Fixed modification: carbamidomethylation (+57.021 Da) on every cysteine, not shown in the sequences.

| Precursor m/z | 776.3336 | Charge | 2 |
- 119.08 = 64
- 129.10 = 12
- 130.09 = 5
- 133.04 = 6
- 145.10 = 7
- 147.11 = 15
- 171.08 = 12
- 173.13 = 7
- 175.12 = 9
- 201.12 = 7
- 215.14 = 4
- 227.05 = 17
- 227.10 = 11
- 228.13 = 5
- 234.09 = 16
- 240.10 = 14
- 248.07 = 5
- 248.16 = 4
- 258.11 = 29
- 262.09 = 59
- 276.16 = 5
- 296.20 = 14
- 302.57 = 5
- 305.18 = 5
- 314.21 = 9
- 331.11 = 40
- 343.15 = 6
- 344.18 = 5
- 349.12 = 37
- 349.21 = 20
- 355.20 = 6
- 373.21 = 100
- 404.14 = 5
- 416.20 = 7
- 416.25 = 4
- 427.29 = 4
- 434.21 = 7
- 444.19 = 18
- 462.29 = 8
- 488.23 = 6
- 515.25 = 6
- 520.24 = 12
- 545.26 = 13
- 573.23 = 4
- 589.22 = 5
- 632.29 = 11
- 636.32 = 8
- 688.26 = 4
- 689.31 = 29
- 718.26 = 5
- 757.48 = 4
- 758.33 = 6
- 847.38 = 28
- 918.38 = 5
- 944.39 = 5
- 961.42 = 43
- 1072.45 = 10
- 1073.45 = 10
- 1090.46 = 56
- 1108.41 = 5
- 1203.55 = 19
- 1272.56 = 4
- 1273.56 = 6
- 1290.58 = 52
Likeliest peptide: TCSIENASGSGDPEK
Match confidence: confident, 99%
Modifications: only the fixed ones | Elemental formula: C60H98N18O28S | Theoretical neutral mass: 1550.6519 Da | Explained intensity: 67% | Bond coverage: 12 of 14 | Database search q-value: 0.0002 | Source protein: Mothers against decapentaplegic homolog (GEV33_003281, A0A8J6HRH8) | Protein positions: 472-486 | Precursor neutral mass: 1550.653 Da | Residues the ladder does not order: T1-C2, A7-S8
Labelled peaks:
y3: 373.21
b2: 262.09
y11: 1090.46
y13: 1290.58
y10: 961.42
b3-H2O: 331.11
b3: 349.12
y7: 689.31
y9: 847.38
y12: 1203.55
b4-H2O: 444.19
a2: 234.09
y1: 147.11
y5: 545.26
y1-H2O: 129.10
PE internal: 227.10
y6: 632.29
y11-NH3: 1073.45
y11-H2O: 1072.45
SI-CO internal: 173.13
SI internal: 201.12
y4: 488.23
y8-H2O: 758.33
y3-H2O: 355.20
y13-NH3: 1273.56
Imm-C(cam): 133.04
y2: 276.16
CS internal: 248.07
y1-NH3: 130.09
b6-NH3: 688.26
b5-H2O: 573.23
y13-H2O: 1272.56

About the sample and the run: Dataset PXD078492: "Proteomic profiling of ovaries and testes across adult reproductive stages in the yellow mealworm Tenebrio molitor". The analysed material came from Tenebrio molitor. Sample conditions: material: ovary; time: 1 days post-eclosion. Protein digestion was performed with trypsin. Mass spectrometer: Q Exactive HF. Fragmentation method: HCD.